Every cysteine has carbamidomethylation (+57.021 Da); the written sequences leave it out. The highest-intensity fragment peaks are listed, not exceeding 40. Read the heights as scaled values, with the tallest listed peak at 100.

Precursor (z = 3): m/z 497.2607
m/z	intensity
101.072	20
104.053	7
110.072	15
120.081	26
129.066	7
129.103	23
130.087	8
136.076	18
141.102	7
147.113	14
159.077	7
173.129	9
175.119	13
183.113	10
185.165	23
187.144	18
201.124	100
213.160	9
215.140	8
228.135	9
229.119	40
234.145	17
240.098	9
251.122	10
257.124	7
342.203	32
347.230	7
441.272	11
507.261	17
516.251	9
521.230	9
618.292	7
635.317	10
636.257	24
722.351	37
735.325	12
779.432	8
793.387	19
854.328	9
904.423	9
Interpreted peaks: 101.072 imm(Q); 129.103 y1-18; 130.087 y1-17; 147.113 y1; 159.077 int AS; 185.165 int LV-28; 201.124 a2; 213.160 int LV; 228.135 int VQ; 229.119 b2; 234.145 y2; 257.124 int QQ; 342.203 b3; 347.230 y3; 441.272 b4; 507.261 y4; 516.251 y9-18^2+; 618.292 y5-17; 635.317 y5; 722.351 y6; 793.387 y7; 904.423 y8-17
Putative peptide: DLLVQQASQCLSK (0.99)
Modified residues: only the fixed ones
Molecular formula: C62H108N18O22S
Explained intensity: 66%
Backbone bonds with an ion: 10 of 12
From protein: Heterogeneous nuclear ribonucleoprotein U-like protein 2 (HNRNPUL2, Q1KMD3)
Taxon: Homo sapiens
Order not fixed by the main ion series: D1-L2

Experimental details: The material is from Homo sapiens. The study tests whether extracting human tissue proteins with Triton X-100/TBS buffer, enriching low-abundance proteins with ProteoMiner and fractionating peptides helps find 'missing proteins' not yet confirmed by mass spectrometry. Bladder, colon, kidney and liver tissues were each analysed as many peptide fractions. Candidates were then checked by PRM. Peptides were generated by digestion with trypsin. Fragmentation mode: HCD.